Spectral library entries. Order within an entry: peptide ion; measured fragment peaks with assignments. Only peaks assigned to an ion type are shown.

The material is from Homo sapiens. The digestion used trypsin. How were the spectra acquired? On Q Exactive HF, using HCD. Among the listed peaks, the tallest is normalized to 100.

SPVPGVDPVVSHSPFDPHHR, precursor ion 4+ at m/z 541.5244
157.097 45 a2
175.119 39 y1
185.092 51 b2
225.122 14 y3^2+
254.149 15 internal VPG
273.648 33 y4^2+
284.161 14 b3
312.183 15 y2
360.154 8 internal PFD
369.177 46 internal PGVD
383.226 6 internal PVVS
449.238 17 y3
453.220 8 y7^2+
537.302 6 b6
546.289 100 y4
607.317 7 internal PVVSHS
756.373 8 y13^2+
905.439 33 y7
992.473 13 y8
Assignment confidence: near certain

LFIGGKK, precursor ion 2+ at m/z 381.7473
147.113 28 y1
228.135 5 internal IGG
233.165 25 a2
243.146 61 internal GGK
257.197 17 y2-H2O
261.159 30 b2
275.208 69 y2
325.205 9 y6^2+
372.226 19 y4-NH3
375.202 10 internal FIGG
389.251 50 y4
632.373 11 y6-NH3
649.404 100 y6
Assignment confidence: very likely

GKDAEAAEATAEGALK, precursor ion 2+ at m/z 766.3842
147.113 62 y1
169.097 17 b2-NH3
186.123 87 b2
187.071 42 internal DA
201.087 27 internal AE
242.149 24 internal GAL
254.113 14 internal AEA-H2O
260.196 43 y2
272.124 47 internal AEA
283.140 53 b3-H2O
301.150 84 b3
316.114 38 internal DAE
343.160 32 internal AEAA
355.162 28 b4-NH3
372.186 41 b4
387.150 26 internal DAEA
388.255 91 y4
473.235 17 a5
483.220 36 b5-H2O
501.230 27 b5
517.301 44 y5
554.257 14 b6-H2O
572.266 28 b6
588.336 36 y6
643.305 15 b7
689.390 42 y7
760.420 59 y8
772.344 21 b8
843.386 15 b9
889.460 54 y9
960.498 94 y10
1031.537 100 y11
1160.585 48 y12
1201.521 14 b13
1231.605 28 y13
1346.659 59 y14
Assignment confidence: near certain

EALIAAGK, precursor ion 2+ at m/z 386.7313
147.113 43 y1
173.092 28 a2
183.076 17 b2-H2O
186.124 23 y2-H2O
187.107 7 y2-NH3
201.087 14 b2
204.134 75 y2
257.161 29 y3-H2O
275.171 59 y3
296.160 7 b3-H2O
298.212 10 internal ALI
346.208 100 y4
459.293 41 y5
572.372 11 y6
Assignment confidence: near certain